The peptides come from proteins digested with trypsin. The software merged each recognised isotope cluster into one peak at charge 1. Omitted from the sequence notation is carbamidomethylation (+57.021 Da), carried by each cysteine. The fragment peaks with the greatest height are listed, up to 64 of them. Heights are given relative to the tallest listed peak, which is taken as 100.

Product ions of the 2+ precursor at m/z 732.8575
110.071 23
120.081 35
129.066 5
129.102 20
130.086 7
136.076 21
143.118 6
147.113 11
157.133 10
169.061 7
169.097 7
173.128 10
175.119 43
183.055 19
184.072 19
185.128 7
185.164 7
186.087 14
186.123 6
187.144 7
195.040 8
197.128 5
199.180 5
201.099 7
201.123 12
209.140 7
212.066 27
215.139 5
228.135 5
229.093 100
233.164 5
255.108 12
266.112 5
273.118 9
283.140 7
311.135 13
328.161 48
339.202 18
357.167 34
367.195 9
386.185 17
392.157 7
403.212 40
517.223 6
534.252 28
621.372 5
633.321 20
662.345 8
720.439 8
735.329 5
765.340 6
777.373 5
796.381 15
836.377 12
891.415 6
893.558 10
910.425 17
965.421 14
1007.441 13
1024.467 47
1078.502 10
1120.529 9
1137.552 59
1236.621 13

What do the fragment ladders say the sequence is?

The neutral mass calculated from the precursor m/z 732.8575 and charge 2+ is 1463.700 Da.

y series from the C-terminal end, starting value H2O + H+ (19.018):
y1 175.119: +156.101 = R
y3 403.212: +228.093 = a gap that fits D + L/I, or E + V, or M + P, or N + N (order open)
y4 534.252: +131.040 = M
y5 633.321: +99.069 = V
y6 796.381: +163.060 = Y
y7 910.425: +114.044 = N
y8 1024.467: +114.042 = N
y9 1137.552: +113.085 = L/I
y10 1236.621: +99.069 = V
From the end of the y ladder to the whole peptide (MH+): 228.09 = a gap that fits M + P, or N + N (order open)

In the b series, reading runs from the N-terminus and begins at a proton (1.007):
b2 229.093: +228.086 = a gap that fits M + P, or N + N (order open)
b3 328.161: +99.068 = V

Putting the steps together: {228.086}VLNNYVM{228.093}R. This is not a full sequence. L = Leu or Ile.

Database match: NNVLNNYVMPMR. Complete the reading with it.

NN accounts for the 228.086 gap (calc. 228.086).
PM accounts for the 228.093 gap (calc. 228.093).
Whole peptide: calculated 1463.701 Da, measured 1463.700.

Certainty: high
Peak identities:
m/z 136.076: Imm-Y
m/z 175.119: y1
m/z 201.099: a2
m/z 212.066: b2-NH3
m/z 228.135: internal LN
m/z 229.093: b2
m/z 311.135: b3-NH3
m/z 328.161: b3
m/z 386.185: y3-NH3
m/z 392.157: internal NNY
m/z 403.212: y3
m/z 517.223: y4-NH3
m/z 534.252: y4
m/z 633.321: y5
m/z 796.381: y6
m/z 910.425: y7
m/z 1007.441: y8-NH3
m/z 1024.467: y8
m/z 1120.529: y9-NH3
m/z 1137.552: y9
m/z 1236.621: y10